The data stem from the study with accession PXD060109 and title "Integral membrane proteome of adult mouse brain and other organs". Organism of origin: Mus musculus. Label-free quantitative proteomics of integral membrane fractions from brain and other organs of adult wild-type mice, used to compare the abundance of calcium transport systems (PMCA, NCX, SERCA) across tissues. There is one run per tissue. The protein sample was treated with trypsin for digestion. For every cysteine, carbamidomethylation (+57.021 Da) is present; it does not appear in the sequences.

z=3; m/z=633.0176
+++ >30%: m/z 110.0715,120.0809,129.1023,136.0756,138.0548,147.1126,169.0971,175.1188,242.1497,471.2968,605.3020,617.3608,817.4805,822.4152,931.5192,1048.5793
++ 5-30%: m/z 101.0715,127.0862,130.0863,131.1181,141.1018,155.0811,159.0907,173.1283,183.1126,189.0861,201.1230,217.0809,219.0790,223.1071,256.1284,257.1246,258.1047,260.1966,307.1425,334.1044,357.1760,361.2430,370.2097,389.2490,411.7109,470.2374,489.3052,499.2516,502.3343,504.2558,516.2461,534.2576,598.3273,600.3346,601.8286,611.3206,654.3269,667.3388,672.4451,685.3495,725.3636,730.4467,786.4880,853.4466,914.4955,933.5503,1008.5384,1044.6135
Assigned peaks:
y1 +K: 147.1126
y2 +L: 260.1966
y3 +T: 361.2430
y4 +Q: 489.3052
y5 +Q: 617.3608
y6 +L: 730.4467
y7 +S: 817.4805
y8 +N: 931.5192
y9 +L: 1044.6135
b2 +LQ: 242.1497
b3 +Q: 370.2097
b4 +E: 499.2516
b5 +V: 598.3273
b6 +S: 685.3495
b8 +PA: 853.4466
y1-H2O: 129.1023
y1-NH3: 130.0863
y4-H2O: 471.2968
y5-NH3: 600.3346
y8-NH3: 914.4955
b6-H2O: 667.3388
internal-SPA: 256.1284
internal-QEV: 357.1760
imm(Q): 101.0715
Candidate sequences:
#1 LQQEVSPALNSLQQTLK, almost certain, 99%
PTMs: none
Chemical formula: C82H141N23O28
Theoretical neutral mass: 1896.0316 Da
Mass error: -0.4 ppm
Explained intensity: 42%
Backbone bonds with an ion: 14 of 16
Protein's organism: Mus musculus
Observed mass: 1896.031 Da
Order not shown by the fragments: L1-Q2, P7-A8
Looks chimeric with: AM[+15.9949]DFNGILTIR/2 at m/z 633.83, with y1 175.1188, b2 219.0790, b3 334.1044, y3 389.2490, y4 502.3343, y6 672.4451, y7 786.4880, y8 933.5503, y9 1048.5793